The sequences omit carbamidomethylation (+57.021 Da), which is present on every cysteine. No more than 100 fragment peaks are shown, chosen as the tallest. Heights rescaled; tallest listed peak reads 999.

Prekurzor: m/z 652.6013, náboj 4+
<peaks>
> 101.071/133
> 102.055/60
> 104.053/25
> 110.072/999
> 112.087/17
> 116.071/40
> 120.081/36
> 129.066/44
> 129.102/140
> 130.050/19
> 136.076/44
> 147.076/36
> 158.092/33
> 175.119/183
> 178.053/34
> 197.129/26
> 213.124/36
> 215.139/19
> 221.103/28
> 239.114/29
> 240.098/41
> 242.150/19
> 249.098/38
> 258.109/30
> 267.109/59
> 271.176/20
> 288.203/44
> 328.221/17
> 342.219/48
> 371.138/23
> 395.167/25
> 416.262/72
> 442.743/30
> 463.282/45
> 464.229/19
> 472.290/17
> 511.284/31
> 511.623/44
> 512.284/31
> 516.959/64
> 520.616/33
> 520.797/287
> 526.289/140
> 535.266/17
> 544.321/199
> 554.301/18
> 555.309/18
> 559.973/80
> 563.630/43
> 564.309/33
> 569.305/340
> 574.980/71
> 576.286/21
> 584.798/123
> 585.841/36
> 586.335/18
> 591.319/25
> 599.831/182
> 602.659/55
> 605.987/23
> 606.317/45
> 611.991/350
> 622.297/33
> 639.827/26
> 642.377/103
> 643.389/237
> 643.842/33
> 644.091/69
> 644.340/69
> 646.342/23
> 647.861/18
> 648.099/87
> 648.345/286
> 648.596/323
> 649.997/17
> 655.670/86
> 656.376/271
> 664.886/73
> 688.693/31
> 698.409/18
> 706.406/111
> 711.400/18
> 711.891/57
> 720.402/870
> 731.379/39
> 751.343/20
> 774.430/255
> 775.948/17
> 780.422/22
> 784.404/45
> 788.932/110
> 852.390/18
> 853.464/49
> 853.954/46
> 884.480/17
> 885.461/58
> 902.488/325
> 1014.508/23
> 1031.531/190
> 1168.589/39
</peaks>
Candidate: KLRREIEDSALQHEQMVQQLR
Assignment confidence: 99%
Modifications: none | Cleavages seen: 15 of 20 | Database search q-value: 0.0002 | Neutral mass: 2606.376 Da | Stretches of unproven order: K1-E5, I6-E7
Fragment annotation: [(101.071, "Q immonium"), (102.055, "E immonium"), (104.053, "M immonium"), (110.072, "H immonium"), (112.087, "R-NH3 immonium"), (158.092, "y1-NH3"), (175.119, "y1"), (239.114, "int. HE-CO"), (240.098, "int. EQ-H2O"), (242.150, "int. LQ"), (249.098, "int. HE-H2O"), (258.109, "int. EQ"), (267.109, "int. HE"), (271.176, "y2-NH3"), (288.203, "y2"), (342.219, "b5++"), (395.167, "int. QHE"), (416.262, "y3"), (463.282, "b7++"), (512.284, "b8-NH3++"), (520.797, "b8++"), (526.289, "b13+++"), (544.321, "y4"), (555.309, "b9-H2O++"), (564.309, "b9++"), (569.305, "b14+++"), (576.286, "y9-NH3++"), (584.798, "y9++"), (591.319, "b10-NH3++"), (599.831, "b10++"), (611.991, "b15+++"), (639.827, "y10-H2O++"), (643.389, "y5"), (647.861, "b11-NH3++"), (648.099, "prec-H2O++++"), (648.345, "prec-NH3++++"), (648.596, "prec-NH3++++ 13C"), (655.670, "b16+++"), (656.376, "b11++"), (688.693, "b17+++"), (711.400, "b12-H2O++"), (711.891, "b12-NH3++"), (720.402, "b12++"), (731.379, "b18+++"), (774.430, "y6"), (780.422, "b13-NH3++"), (784.404, "y13++"), (788.932, "b13++"), (885.461, "y7-NH3"), (902.488, "y7"), (1014.508, "y8-NH3"), (1031.531, "y8"), (1168.589, "y9")]

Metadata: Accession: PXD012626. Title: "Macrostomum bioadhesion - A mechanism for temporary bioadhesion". Taxon: Macrostomum lignano. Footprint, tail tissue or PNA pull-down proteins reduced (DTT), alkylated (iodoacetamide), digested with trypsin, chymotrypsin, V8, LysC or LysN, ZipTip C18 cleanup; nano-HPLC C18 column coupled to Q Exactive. Cleaved with Lys-N. The instrument in this experiment was Q Exactive; ions were fragmented by HCD.